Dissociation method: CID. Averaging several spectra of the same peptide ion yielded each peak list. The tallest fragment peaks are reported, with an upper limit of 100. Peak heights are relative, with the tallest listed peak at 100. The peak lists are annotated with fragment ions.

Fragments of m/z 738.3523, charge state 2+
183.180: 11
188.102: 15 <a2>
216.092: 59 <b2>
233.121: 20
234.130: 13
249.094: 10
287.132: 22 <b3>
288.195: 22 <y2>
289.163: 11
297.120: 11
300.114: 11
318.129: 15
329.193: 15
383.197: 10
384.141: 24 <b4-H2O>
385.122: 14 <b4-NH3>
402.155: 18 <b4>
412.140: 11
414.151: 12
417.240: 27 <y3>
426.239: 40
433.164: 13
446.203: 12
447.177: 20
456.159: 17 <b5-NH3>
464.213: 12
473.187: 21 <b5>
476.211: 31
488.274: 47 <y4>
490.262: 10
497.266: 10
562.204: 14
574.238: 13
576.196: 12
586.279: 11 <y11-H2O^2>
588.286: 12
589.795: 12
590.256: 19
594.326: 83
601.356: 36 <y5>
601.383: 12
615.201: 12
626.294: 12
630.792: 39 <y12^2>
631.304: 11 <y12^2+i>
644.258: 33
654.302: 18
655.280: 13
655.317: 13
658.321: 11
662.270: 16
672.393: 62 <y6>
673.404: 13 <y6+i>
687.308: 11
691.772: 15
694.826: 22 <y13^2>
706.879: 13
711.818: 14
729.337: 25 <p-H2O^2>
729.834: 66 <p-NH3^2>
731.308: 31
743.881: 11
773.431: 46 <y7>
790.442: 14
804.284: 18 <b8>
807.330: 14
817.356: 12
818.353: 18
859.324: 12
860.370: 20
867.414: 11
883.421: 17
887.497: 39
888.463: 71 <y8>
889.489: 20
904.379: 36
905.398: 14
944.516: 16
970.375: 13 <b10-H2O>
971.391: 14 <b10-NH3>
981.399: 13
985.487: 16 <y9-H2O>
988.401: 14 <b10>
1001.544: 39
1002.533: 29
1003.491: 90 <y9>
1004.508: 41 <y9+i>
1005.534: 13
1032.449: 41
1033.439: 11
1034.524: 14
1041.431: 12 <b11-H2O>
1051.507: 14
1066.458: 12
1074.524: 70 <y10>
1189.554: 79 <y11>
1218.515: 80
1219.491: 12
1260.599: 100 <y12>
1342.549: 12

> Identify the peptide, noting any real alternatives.
1. SQADADDTALAEIR (high, 99%)

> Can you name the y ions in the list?
y2, y3, y4, y5, y6, y7, y8, y9, y10, y11, y12 and y13.

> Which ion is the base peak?
m/z 1260.599: y12, the last 12 residues (ADADDTALAEIR), charge 1+.